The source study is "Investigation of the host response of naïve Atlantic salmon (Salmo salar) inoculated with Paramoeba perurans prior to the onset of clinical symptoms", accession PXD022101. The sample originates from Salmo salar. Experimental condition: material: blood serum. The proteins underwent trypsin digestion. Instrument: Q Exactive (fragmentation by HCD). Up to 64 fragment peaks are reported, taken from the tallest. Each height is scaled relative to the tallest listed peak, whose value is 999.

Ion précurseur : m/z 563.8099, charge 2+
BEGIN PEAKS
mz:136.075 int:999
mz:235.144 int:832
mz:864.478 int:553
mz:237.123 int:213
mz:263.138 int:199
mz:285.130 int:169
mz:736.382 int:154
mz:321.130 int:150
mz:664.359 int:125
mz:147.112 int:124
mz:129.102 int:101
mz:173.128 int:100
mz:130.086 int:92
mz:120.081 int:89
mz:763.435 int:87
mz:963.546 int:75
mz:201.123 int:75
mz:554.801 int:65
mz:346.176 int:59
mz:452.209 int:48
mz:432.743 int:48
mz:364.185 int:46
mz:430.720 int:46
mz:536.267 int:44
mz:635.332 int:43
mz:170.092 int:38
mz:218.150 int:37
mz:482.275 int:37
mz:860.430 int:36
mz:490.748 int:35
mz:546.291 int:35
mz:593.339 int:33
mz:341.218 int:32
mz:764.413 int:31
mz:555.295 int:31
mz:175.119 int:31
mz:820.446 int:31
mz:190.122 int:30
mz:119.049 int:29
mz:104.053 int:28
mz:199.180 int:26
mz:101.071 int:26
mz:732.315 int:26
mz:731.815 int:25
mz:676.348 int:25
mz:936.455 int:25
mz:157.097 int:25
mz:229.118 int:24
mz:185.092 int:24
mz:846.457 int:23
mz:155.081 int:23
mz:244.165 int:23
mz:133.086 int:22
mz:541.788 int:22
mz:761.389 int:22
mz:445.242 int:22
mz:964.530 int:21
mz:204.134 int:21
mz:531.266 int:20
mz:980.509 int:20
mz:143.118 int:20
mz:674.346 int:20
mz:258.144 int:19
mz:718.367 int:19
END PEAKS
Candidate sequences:
1. YVTVVLPGEK with a sodium ion in place of a proton (+21.982 Da) (unlocalised) - 0.90
Species: Salmo salar
Measured neutral mass: 1125.605 Da
Peak annotations:
y1 147.112
y4 452.209
y6 664.359
y7 763.435
y8 864.478
y8^2 432.743
y9 963.546
y9^2 482.275
b2 263.138
b3 364.185
b9 980.509
y1-H2O 129.102
y1-NH3 130.086
b3-H2O 346.176
b4-H2O 445.242
a2 235.144
prec-H2O^2 554.801
prec-NH3^2 555.295
PG internal 155.081
VT-CO internal 173.128
VT internal 201.123
immonium Y 136.075